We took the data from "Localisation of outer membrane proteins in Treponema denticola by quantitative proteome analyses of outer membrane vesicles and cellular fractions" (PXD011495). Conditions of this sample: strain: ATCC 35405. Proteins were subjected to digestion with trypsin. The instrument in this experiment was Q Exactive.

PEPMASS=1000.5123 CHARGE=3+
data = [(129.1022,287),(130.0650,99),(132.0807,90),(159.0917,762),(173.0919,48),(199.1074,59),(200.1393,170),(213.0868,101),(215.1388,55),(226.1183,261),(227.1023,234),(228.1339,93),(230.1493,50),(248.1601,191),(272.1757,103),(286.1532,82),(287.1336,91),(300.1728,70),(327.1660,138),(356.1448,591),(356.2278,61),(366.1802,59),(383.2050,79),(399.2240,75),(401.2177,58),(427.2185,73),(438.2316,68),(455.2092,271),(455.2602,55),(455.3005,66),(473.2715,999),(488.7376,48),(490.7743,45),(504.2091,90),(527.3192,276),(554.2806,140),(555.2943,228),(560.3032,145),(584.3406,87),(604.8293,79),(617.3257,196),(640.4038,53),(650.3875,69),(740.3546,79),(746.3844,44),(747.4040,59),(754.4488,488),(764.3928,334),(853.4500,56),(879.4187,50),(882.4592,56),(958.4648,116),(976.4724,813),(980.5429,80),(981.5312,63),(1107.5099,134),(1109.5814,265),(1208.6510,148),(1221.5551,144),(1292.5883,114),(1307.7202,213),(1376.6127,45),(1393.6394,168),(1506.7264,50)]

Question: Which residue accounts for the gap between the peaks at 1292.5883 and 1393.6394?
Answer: A difference of 101.0511 is observed; it matches threonine (T), residue mass 101.0477.

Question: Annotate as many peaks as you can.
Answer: 248.1601 is y2 +TK, 473.2715 is y4 +PQ, 560.3032 is y5 +S, 617.3257 is y6 +G, 764.3928 is y7 +F, 879.4187 is y8 +D, 976.4724 is y9 +P, 488.7376 is y9^2, 1107.5099 is y10 +M, 1221.5551 is y11 +N, 1292.5883 is y12 +A, 1393.6394 is y13 +T, 1506.7264 is y14 +L, 228.1339 is b2 +NL, 356.2278 is b3 +K, 455.3005 is b4 +V, 584.3406 is b5 +E, 754.4488 is b7 +GL, 980.5429 is b9 +PE, 490.7743 is b9^2, 1109.5814 is b10 +E, 555.2943 is b10^2, 1208.6510 is b11 +V, 604.8293 is b11^2, 1307.7202 is b12 +V, 747.4040 is b13^2 +W, 129.1022 is y1-H2O, 230.1493 is y2-H2O, 455.2602 is y4-H2O, 746.3844 is y7-H2O, 958.4648 is y9-H2O, 1376.6127 is y13-NH3, 200.1393 is a2, 173.0919 is internal TA, 199.1074 is internal PE-CO, 213.0868 is internal PD, 215.1388 is internal LT, 226.1183 is internal PQ, 227.1023 is internal PE, 272.1757 is internal WL-CO, 286.1532 is internal VW, 287.1336 is internal TAN, 300.1728 is internal WL, 327.1660 is internal PQT, 356.1448 is internal PEE, 383.2050 is internal WLT-H2O, 399.2240 is internal VEGL, 401.2177 is internal WLT, 504.2091 is internal PDFGS, 554.2806 is internal PEEVV, 159.0917 is Imm-W

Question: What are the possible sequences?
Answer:
- NLKVEGLPEEVVWLTANMPDFGSPQTK, probability 0.99

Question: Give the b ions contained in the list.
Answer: b2, b3, b4, b5, b7, b9, b10, b11, b12 and b13.